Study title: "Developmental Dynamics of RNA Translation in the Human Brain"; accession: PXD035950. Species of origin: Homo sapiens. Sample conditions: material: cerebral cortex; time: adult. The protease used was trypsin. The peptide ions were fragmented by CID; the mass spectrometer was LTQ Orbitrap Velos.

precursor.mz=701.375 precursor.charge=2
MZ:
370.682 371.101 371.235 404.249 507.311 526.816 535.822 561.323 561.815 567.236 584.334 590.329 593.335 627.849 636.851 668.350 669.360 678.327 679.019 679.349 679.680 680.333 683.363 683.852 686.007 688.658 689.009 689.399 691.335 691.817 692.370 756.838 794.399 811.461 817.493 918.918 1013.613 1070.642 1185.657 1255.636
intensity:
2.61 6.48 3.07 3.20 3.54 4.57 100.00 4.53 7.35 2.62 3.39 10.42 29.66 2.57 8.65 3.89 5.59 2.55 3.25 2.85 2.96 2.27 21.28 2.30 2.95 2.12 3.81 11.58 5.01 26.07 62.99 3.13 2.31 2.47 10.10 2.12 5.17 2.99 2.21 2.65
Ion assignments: [(404.249, "y4"), (590.329, "y5 +W"), (689.399, "y6 +V"), (817.493, "y7 +K"), (1013.613, "y9 +PV"), (507.311, "y9 2+"), (1070.642, "y10 +G"), (535.822, "y10 2+"), (1185.657, "y11 +N[Deamidated]"), (593.335, "y11 2+"), (636.851, "y12 2+ +S"), (1255.636, "b12"), (526.816, "y10-H2O 2+"), (584.334, "y11-H2O 2+"), (627.849, "y12-H2O 2+"), (567.236, "b6-H2O"), (794.399, "b8-H2O"), (692.370, "parent-H2O 2+")]
Candidates:
- ESN[Deamidated]GPVKVWGSIK 99%
Elemental formula: C63H100N16O20
Theoretical neutral mass: 1400.7300 Da
Matched intensity: 69%
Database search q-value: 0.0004
Protein's organism: Homo sapiens